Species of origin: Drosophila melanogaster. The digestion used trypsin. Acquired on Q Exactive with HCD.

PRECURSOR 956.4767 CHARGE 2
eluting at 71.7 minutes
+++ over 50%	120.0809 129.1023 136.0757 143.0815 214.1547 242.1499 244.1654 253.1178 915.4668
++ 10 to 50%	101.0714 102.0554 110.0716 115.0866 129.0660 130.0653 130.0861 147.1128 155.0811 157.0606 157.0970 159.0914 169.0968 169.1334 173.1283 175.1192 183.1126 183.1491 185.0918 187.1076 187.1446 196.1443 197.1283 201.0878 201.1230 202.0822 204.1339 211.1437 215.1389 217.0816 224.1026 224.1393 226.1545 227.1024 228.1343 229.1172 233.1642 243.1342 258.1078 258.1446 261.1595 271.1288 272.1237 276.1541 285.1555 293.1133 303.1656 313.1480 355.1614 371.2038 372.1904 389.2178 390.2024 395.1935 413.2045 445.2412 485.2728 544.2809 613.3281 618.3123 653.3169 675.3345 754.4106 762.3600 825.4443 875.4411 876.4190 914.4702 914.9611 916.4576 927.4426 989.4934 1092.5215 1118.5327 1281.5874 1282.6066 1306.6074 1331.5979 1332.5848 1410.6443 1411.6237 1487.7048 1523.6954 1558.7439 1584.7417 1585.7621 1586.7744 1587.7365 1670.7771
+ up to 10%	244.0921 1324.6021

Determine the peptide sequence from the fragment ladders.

A precursor at m/z 956.4767 with charge 2+ means a neutral mass of 1910.939 Da.

y series, C-terminal residue first, counted from water plus a proton (19.018):
y1 147.1128: +128.0950 = K
y2 276.1541: +129.0413 = E
y 618.3123: +342.1582 = an unread stretch
y 675.3345: +57.0222 = G
y 762.3600: +87.0255 = S
y 875.4411: +113.0811 = L/I
y 989.4934: +114.0523 = N
y 1118.5327: +129.0393 = E
y 1281.5874: +163.0547 = Y
y 1410.6443: +129.0569 = E
y 1670.7771: +260.1328 = a gap (could be F + L/I, or L/I + M(+15.99), or P + Y, in either order)
The last y ion falls 241.17 short of MH+, which corresponds to a gap (could be K + L/I, in either order)

Series: b; read from: N-terminus; start: a proton (1.007):
b2 242.1499: +241.1426 = a gap (could be L/I + Q, in either order)
b3 389.2178: +147.0679 = F
b 1523.6954: +1134.4776 = an unread stretch
Last b ion to MH+ minus water: 370.24 = an unread stretch

Between the cleavages of b 389.2178 and y 1410.6443, by the precursor mass: 113.09 = L/I
Between the cleavages of b 1523.6954 and y 618.3123, by the precursor mass: 229.05 = a gap (could be D + N, in either order)
Between the cleavages of b 1523.6954 and y 276.1541, by the precursor mass: 113.10 = L/I

Combined: {241.1426}FLEYENLSG{229.05}LEK. These steps give only the mass of each gap. L stands for leucine or isoleucine, which have the same mass.

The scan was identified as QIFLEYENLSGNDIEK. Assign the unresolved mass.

Gap 241.1426 -> QI (241.143)
Gap 229.05 -> ND (229.070)
The peptide's calculated mass is 1910.926 Da.

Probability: 0.90
Labelled peaks: 136.08 is immonium Y, 214.15 is a2, 120.08 is immonium F, 129.10 is y1-H2O, 242.15 is b2, 762.36 is y7, 147.11 is y1, 1281.59 is y11, 389.22 is b3, 130.09 is y1-NH3, 372.19 is b3-NH3, 675.33 is y6, 1118.53 is y10, 1410.64 is y12, 989.49 is y9, 101.07 is a1, 875.44 is y8, 258.14 is y2-H2O, 224.14 is b2-H2O, 276.15 is y2, 371.20 is b3-H2O, 102.06 is immonium E, 485.27 is b4-NH3, 1523.70 is b13, 613.33 is b5-H2O, 1670.78 is y14, 390.20 is internal FLE, 618.31 is y5